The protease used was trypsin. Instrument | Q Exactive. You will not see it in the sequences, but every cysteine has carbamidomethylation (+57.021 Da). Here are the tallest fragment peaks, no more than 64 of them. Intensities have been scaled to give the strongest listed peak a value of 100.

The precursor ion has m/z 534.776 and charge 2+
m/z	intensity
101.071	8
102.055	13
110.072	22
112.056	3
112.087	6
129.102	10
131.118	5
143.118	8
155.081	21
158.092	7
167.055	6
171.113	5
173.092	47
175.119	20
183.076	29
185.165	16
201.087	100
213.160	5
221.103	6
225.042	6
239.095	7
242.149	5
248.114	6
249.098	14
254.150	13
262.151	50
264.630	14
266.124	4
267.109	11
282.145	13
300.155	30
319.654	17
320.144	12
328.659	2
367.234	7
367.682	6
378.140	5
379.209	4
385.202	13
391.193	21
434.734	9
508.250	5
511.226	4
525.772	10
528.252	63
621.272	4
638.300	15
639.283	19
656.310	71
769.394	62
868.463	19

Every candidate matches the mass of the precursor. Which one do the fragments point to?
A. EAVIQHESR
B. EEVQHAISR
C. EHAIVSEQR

Which one? A, EAVIQHESR. Matched b and y ions per candidate: 13 for A, 2 for B and 2 for C.

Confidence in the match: 0.99
What each peak is: 201.087 is b(2); 656.310 is y(5); 528.252 is y(4); 769.394 is y(6); 262.151 is y(2); 173.092 is a(2); 300.155 is b(3); 183.076 is b(2)-H2O; 110.072 is imm. H; 391.193 is y(3); 175.119 is y(1); 868.463 is y(7); 639.283 is y(5)-NH3; 319.654 is y(5)-H2O++; 185.165 is int VI-CO; 638.300 is y(5)-H2O; 249.098 is int HE-H2O; 264.630 is y(4)++; 282.145 is b(3)-H2O; 102.055 is a(1); 385.202 is y(6)++; 320.144 is y(5)-NH3++; 267.109 is int HE; 525.772 is parent-H2O++; 434.734 is y(7)++; 101.071 is imm. Q; 143.118 is int AV-CO; 158.092 is y(1)-NH3; 112.087 is imm. R-NH3; 242.149 is int IQ; 171.113 is int AV; 213.160 is int VI; 508.250 is int IQHE; 511.226 is y(4)-NH3; 379.209 is int IQH; 266.124 is int QH; 328.659 is y(5)++